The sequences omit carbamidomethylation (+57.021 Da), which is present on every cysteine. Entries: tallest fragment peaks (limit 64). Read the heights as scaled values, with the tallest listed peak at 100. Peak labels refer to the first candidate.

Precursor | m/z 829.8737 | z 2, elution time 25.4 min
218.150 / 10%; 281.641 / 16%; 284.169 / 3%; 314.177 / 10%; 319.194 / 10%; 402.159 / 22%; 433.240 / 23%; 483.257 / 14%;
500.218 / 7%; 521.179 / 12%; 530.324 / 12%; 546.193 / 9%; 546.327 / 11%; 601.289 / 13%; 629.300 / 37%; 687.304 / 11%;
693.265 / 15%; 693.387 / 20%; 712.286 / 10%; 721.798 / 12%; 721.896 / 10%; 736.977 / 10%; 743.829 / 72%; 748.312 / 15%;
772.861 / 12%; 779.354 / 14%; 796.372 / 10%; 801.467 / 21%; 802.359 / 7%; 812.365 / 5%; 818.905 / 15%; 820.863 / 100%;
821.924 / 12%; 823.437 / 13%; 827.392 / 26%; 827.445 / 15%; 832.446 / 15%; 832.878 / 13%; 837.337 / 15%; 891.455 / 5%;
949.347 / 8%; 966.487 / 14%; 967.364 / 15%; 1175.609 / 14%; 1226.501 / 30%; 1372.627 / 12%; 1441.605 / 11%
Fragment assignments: 218.150 [y2]; 319.194 [y3]; 433.240 [y4]; 546.327 [y5]; 693.387 [y6]; 966.487 [y9]; 629.300 [y12++]; 1372.627 [y13]; 743.829 [y14++]; 779.354 [y15++]; 402.159 [b4]; 693.265 [b7]; 1226.501 [b12]; 1441.605 [b14]; 891.455 [y8-H2O]; 712.286 [b14-H2O++]; 748.312 [b15-NH3++]; 820.863 [parent-H2O++]
Ranking: {"TANDGD[Dehydrated]HGSEFLNTAK": "75%"}

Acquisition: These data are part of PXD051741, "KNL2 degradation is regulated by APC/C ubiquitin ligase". Sample species: Arabidopsis thaliana. Sample conditions: extract: IgG bead affinity purification, in-gel tryptic digest. Proteins were digested with trypsin. Instrument | maXis.